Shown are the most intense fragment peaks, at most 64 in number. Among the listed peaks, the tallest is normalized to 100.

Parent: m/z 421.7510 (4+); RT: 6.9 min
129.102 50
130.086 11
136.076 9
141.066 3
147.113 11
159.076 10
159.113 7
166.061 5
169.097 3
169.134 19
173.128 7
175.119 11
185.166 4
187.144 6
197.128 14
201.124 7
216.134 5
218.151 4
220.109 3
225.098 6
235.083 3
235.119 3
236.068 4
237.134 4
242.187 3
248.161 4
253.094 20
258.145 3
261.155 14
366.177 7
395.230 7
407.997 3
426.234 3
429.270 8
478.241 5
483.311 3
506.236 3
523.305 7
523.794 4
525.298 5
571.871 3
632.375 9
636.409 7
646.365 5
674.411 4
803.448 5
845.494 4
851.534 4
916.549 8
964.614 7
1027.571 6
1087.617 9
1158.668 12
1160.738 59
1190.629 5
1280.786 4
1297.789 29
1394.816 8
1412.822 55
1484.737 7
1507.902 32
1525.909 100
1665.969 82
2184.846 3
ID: GTIDHPVLSKLKFTK
Probability: 99%
Precursor mass error: +1.8 ppm
Bonds covered: 10 of 14
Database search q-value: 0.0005
Measured neutral mass: 1682.975 Da
Interpreted peaks: y1 (147.113), y2 (248.161), y3 (395.230), y5 (636.409), y7 (851.534), y8 (964.614), y10 (1160.738), y11 (1297.789), y12 (1412.822), y13 (1525.909), b2 (159.076), y1-H2O (129.102), y1-NH3 (130.086), y10-H2O++ (571.871), y12-H2O (1394.816), y13-H2O (1507.902), b2-H2O (141.066), b5-H2O (506.236), int(PV-CO) (169.134), int(LS-CO) (173.128), int(PV) (197.128), int(LS) (201.124), int(SK) (216.134), int(DH-CO) (225.098), int(HP) (235.119), int(KL) (242.187), int(DH) (253.094), int(IDH) (366.177)

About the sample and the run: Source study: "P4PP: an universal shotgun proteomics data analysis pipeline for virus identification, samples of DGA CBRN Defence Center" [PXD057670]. Experimental condition: strain: Vero; material: cell culture supernatant; extract: SP3 bead-based trypsin digest. Digest: trypsin. MS/MS acquired on Q Exactive.